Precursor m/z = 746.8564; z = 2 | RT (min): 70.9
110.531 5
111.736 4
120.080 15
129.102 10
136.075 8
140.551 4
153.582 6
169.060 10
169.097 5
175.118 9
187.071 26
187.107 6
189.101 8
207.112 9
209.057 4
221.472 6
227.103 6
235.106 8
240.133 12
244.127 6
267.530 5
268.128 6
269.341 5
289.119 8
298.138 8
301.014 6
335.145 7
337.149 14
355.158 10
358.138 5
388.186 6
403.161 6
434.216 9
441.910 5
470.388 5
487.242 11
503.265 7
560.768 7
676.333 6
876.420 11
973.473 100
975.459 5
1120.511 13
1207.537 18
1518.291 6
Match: EGVSFPEALEVC[+57.0215]R
Confidence in the match: firm, 99%
PTMs: carbamidomethylation on C12
Elemental formula: C64H101N17O22S
Monoisotopic mass: 1491.7028 Da
Precursor error: -3.0 ppm
Backbone bonds with an ion: 8 of 12
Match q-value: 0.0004
Observed mass: 1491.698 Da
Order not shown by the fragments: E1-G2, V3-S4, E7-A8, L9-E10
Marked peaks: 120.080 = immonium F, 169.060 = b2-H2O, 169.097 = int(VS-H2O), 175.118 = y1, 187.071 = b2, 187.107 = int(VS), 207.112 = int(SF-CO), 227.103 = int(PE), 235.106 = int(SF), 244.127 = int(GVS), 268.128 = b3-H2O, 298.138 = int(PEA), 335.145 = y2, 355.158 = b4-H2O, 434.216 = y3, 487.242 = y8^2, 560.768 = y9^2, 676.333 = y5, 876.420 = y7, 973.473 = y8

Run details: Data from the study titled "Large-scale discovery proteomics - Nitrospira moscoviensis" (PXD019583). Organism of origin: Nitrospira moscoviensis. Sample conditions: run type: fraction series; strain: M-1; genome: NZ_CP011801.1; material: cells; medium: NOB mineral salts medium with nitrite; setting: membrane bioreactor, steady state; extract: soluble protein fraction, high pH reversed-phase fractionated; fraction: high pH fraction 3. Digested with trypsin. Acquired on Q Exactive.